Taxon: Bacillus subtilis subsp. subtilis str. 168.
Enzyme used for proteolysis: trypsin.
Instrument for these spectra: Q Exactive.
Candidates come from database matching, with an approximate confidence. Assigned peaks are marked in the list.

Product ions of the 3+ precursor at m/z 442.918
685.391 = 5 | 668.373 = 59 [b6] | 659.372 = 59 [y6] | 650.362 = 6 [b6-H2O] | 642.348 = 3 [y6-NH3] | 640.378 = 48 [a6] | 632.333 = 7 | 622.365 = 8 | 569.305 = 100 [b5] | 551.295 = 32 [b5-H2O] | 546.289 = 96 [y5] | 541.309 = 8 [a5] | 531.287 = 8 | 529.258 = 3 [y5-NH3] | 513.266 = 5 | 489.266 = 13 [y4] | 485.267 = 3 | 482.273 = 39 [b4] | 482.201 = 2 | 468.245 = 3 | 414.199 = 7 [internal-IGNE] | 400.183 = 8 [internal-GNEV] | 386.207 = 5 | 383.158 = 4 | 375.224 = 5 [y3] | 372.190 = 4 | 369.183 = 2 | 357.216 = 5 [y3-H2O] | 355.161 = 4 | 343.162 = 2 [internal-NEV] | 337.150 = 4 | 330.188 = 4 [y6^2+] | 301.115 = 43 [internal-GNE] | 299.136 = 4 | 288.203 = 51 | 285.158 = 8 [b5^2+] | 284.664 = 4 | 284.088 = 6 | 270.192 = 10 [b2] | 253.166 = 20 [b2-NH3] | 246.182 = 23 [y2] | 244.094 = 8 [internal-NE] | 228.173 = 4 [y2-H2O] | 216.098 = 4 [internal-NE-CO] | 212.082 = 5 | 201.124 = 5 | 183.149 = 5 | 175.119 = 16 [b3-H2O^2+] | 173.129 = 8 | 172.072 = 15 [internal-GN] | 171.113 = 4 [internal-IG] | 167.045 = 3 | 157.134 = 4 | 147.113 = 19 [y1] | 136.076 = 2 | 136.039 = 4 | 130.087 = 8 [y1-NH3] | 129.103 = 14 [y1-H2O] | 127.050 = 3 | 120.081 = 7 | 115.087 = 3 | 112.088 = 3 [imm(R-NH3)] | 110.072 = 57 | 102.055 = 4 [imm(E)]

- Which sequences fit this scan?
  IRPDSVIGNEVK (near certain)